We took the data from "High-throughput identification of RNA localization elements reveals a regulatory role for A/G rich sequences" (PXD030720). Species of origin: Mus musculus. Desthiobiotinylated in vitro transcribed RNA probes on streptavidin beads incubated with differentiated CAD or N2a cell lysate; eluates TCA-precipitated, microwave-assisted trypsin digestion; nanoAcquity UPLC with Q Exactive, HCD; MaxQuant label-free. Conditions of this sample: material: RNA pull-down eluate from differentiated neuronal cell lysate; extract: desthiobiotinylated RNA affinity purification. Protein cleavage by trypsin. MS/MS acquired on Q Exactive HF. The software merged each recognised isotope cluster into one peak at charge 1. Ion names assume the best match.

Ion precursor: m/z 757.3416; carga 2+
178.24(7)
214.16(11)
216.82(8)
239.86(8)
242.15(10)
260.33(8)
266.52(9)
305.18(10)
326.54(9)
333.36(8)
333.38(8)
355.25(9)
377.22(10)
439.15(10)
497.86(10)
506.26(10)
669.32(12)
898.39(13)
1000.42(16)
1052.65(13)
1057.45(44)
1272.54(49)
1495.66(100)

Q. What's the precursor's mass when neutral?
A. 1512.669 Da, calculated as (m/z − 1.00728) × 2.

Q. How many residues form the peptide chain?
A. Residues: 13.

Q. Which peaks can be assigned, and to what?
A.
y3 +TTR: 377.22
y4 +E: 506.26
y5 +Y: 669.32
y8 +SDE: 1000.42
y9 +G: 1057.45
y11 +SQ: 1272.54
b2 +QL: 242.15
a2: 214.16

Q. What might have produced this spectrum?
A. {"QLSQGSDEYETTR": "99%"}

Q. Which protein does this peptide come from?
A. RNA polymerase II elongation factor ELL (Ell, O08856), residues 540 to 552.

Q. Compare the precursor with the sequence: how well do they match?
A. By calculation the m/z is 757.3419, which means an error of -0.4 ppm.

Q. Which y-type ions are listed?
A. y3, y4, y5, y8, y9 and y11.

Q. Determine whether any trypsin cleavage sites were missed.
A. No missed sites.